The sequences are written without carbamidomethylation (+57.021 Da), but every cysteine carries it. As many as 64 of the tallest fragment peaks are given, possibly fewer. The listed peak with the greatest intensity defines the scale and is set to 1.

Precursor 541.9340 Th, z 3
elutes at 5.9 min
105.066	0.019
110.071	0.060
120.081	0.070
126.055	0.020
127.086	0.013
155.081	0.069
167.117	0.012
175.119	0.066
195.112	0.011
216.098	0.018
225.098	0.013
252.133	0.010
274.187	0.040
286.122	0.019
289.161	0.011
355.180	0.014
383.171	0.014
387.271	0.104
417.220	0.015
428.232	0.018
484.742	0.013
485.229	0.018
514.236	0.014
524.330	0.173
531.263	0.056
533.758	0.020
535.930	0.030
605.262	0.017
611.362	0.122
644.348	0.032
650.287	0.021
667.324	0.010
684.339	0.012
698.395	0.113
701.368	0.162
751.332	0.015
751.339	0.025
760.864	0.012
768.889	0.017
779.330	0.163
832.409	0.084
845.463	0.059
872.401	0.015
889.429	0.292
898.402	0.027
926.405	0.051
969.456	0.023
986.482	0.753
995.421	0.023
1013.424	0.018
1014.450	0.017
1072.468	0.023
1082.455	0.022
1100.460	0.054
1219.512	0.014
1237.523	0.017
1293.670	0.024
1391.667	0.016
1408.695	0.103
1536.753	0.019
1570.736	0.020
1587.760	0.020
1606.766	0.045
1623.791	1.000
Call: SQDRYEFSSHIVR
Match confidence: 99%
Monoisotopic mass: 1622.7801 Da
Mass error: +0.0 ppm
Backbone bonds with an ion: 11 of 12
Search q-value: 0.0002
Residues the ladder does not order: R4-Y5
Peak identities:
m/z 110.071: imm(H)
m/z 120.081: imm(F)
m/z 175.119: y1
m/z 216.098: b2
m/z 274.187: y2
m/z 387.271: y3
m/z 524.330: y4
m/z 535.930: p-18^3
m/z 611.362: y5
m/z 650.287: b5
m/z 698.395: y6
m/z 751.339: a6
m/z 779.330: b6
m/z 845.463: y7
m/z 898.402: a7
m/z 926.405: b7
m/z 995.421: b8-18
m/z 1013.424: b8
m/z 1072.468: a9
m/z 1082.455: b9-18
m/z 1100.460: b9
m/z 1219.512: b10-18
m/z 1237.523: b10
m/z 1293.670: y10
m/z 1391.667: y11-17
m/z 1408.695: y11
m/z 1536.753: y12
m/z 1623.791: p

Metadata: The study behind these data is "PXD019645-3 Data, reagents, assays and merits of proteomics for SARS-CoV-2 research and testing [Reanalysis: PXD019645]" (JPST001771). Conditions of this sample: material: cells. Digest: trypsin. MS/MS acquired on Orbitrap Fusion Lumos.